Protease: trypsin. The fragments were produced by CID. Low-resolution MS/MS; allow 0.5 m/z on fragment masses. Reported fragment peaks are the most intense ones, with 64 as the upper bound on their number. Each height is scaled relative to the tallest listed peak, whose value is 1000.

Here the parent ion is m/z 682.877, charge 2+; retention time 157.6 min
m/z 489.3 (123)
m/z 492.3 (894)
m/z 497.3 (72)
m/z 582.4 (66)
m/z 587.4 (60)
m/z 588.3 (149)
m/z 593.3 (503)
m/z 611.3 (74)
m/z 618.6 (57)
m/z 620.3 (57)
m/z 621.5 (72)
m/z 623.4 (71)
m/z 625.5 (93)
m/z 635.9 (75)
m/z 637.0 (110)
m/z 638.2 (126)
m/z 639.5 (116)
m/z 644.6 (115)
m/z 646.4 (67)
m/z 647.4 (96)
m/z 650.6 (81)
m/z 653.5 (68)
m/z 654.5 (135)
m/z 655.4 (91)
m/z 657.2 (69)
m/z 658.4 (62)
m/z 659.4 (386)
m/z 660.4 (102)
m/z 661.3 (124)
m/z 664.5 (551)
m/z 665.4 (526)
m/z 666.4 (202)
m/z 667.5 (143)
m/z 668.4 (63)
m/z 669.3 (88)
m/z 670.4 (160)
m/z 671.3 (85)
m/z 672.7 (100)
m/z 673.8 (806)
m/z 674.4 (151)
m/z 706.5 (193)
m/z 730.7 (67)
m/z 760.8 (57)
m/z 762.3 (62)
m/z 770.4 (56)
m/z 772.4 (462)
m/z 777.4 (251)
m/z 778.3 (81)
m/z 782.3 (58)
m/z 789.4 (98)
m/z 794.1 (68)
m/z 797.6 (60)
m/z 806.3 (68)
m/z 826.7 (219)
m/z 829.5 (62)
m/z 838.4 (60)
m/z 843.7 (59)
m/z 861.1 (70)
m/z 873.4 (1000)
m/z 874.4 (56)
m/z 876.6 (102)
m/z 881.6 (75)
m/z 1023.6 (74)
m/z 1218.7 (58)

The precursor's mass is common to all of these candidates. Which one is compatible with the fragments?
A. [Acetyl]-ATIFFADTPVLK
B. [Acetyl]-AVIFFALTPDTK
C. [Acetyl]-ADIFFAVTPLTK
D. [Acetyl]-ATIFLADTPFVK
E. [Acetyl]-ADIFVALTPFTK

Candidate E. The matched b and y ions number 2 for A, 3 for B, 7 for C, 5 for D and 12 for E.

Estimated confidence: very high
Assigned peaks: 873.4 -> b8 | 492.3 -> y4 | 673.8 -> prec-H2O++ | 593.3 -> y5 | 772.4 -> b7 | 659.4 -> b6 | 777.4 -> y7 | 706.5 -> y6 | 588.3 -> b5 | 489.3 -> b4 | 660.4 -> b6 13C | 876.6 -> y8 | 778.3 -> y7 13C | 1023.6 -> y9 | 1218.7 -> b11 | 874.4 -> b8 13C